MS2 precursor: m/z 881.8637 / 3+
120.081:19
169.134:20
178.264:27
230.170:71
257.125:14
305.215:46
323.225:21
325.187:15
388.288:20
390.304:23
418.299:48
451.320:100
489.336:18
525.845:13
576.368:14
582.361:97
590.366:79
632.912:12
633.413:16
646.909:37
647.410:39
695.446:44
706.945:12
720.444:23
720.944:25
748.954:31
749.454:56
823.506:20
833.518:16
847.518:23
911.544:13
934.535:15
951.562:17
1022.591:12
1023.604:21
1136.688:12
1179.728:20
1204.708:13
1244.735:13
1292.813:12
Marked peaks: 451.320 -> y1, 582.361 -> y2, 590.366 -> b5 2+, 418.299 -> b1, 305.215 -> cleaved tag, 695.446 -> y3, 647.410 -> b6 2+ M+1, 646.909 -> b6 2+, 748.954 -> b8 2+, 720.944 -> b7 2+ M+1, 720.444 -> b7 2+, 390.304 -> a1, 823.506 -> y4, 1179.728 -> b5, 120.081 -> Imm-F, 489.336 -> b2, 951.562 -> y5, 325.187 -> internal-PVQ, 934.535 -> y5-NH3, 257.125 -> internal-QQ, 1204.708 -> y8, 525.845 -> b4 2+, 1292.813 -> b6
Candidate peptides:
1. [+304.2071]-IAK[+304.2071]EEIFGPVQQIMK[+304.2071] | 99%
Mods: a TMTpro tag on the N-terminus, a TMTpro tag on K3 and a TMTpro tag on K15 | Molecular formula: C103[13C]21H206N22[15N]6O31S | Precursor error: +1.6 ppm | Share of listed intensity explained: 67% | Cleavages seen: 12 of 14

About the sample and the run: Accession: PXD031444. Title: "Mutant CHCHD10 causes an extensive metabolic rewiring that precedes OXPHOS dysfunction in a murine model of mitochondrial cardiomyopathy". Organism: Mus musculus. Recorded for this sample: material: heart. Protease used: trypsin. Instrument and fragmentation method: Orbitrap Fusion Lumos, HCD.